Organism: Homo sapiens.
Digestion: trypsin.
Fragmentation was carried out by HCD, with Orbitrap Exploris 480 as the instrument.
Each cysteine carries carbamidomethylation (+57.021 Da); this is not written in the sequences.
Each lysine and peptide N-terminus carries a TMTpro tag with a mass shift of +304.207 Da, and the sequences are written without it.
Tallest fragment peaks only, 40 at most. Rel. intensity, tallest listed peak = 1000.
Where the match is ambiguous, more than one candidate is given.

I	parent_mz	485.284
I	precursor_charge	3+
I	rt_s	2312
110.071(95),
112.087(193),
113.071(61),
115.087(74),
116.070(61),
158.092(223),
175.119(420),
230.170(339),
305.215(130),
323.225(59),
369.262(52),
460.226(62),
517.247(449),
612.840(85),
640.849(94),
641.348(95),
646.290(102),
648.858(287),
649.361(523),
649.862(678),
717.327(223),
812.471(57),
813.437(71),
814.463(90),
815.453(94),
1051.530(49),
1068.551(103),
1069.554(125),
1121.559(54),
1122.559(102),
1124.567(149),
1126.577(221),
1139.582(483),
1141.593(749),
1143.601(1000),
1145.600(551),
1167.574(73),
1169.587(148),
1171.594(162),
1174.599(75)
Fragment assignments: {"y7+": 517.247, "y1+": 175.119, "y1-NH3+": 158.092, "y9+": 717.327, "imm(R-NH3)": 112.087, "intact tag": 305.215, "y8+": 646.290, "y6+": 460.226, "b1++": 369.262}
Match: KAEGGGGGGR
Estimated confidence: high
PTMs: only the fixed ones
Elemental formula: C48[13C]14H106N16[15N]4O19
Theoretical neutral mass: 1452.8294 Da
Matched intensity: 21%
Stretches of unproven order: none